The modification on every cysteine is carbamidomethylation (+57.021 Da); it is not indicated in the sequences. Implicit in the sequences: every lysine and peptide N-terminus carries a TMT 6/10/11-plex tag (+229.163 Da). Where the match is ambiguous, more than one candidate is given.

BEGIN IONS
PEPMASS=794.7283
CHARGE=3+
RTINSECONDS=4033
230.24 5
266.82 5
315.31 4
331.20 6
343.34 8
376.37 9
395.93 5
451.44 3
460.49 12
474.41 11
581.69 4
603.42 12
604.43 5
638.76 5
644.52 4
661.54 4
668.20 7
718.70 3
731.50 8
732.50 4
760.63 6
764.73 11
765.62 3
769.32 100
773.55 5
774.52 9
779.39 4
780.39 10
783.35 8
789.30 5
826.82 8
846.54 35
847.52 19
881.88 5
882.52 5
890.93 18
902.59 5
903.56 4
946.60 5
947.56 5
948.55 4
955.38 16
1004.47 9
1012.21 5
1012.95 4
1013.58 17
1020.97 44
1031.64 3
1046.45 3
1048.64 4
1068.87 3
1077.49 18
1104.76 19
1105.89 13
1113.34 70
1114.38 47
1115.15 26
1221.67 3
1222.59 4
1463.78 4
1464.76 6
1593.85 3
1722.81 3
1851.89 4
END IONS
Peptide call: LMEQDTCNLEEEERK
Match probability: 99%
Mods: only the fixed ones
Matched intensity: 41%
Bond coverage: 13 of 14
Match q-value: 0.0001
Source protein: Structural maintenance of chromosomes protein 5 (SMC5, Q8IY18)
Residues: 720-734
Order taken from the database: C7-N8
Fragment ions: 769.32 y10(2+) | 846.54 b5 | 847.52 b5 13C | 955.38 y13(2+) | 603.42 b3 | 460.49 y5(2+) | 474.41 b2 | 376.37 y1 | 343.34 b1 | 731.50 b4 | 266.82 y2(2+) | 395.93 y4(2+) | 773.55 y4-NH3 | 902.59 y5-NH3 | 947.56 b6 | 604.43 b3 13C | 1463.78 b10 | 661.54 y3 | 315.31 a1 | 644.52 y3-NH3 | 1048.64 y6 | 581.69 y7(2+) | 1221.67 b8 | 1031.64 y6-NH3 | 718.70 y9(2+)

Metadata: Organism(s): Homo sapiens. The sample was digested using trypsin. The instrument was Orbitrap Fusion Lumos, and the fragmentation method was CID. Low-resolution MS/MS; allow 0.5 m/z on fragment masses.